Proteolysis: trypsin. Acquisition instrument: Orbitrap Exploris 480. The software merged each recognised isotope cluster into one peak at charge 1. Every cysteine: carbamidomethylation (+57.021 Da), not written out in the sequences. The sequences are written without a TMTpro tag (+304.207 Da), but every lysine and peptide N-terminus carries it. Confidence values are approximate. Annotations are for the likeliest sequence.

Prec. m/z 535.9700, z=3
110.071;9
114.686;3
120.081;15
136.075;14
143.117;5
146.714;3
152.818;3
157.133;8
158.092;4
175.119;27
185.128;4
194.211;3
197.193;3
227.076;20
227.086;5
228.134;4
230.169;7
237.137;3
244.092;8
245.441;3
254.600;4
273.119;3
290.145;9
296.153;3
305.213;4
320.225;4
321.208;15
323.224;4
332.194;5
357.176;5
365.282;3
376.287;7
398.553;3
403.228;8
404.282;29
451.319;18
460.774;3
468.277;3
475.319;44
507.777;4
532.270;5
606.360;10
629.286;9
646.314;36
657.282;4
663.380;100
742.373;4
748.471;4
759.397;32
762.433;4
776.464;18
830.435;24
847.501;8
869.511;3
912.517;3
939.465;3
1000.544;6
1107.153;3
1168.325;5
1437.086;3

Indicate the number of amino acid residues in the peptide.
12 residues in total.

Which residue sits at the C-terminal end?
R, arginine.

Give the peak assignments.
175.119 = y1+; 290.145 = y2+; 403.228 = y3+; 532.270 = y4+; 646.314 = y5+; 759.397 = y6+; 830.435 = y7+; 1000.544 = y9+; 404.282 = b1+; 475.319 = b2+; 606.360 = b3+; 663.380 = b4+; 776.464 = b5+; 847.501 = b6+; 158.092 = y1-NH3+; 273.119 = y2-NH3+; 629.286 = y5-NH3+; 742.373 = y6-NH3+; 376.287 = a1+; 748.471 = a5+; 157.133 = internal-LA-CO; 185.128 = internal-LA; 228.134 = internal-LN; 244.092 = internal-NE; 357.176 = internal-LNE; 305.213 = whole tag

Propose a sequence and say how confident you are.
VAMGLALNEIDR (0.99)

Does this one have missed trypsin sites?
None.

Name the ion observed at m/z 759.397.
You are looking at y6+ at m/z 759.397, which corresponds to the last 6 residues (LNEIDR), charge 1+.

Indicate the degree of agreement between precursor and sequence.
Against the calculated m/z of 535.9700, the error is +0.1 ppm.

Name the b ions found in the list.
b1, b2, b3, b4, b5 and b6.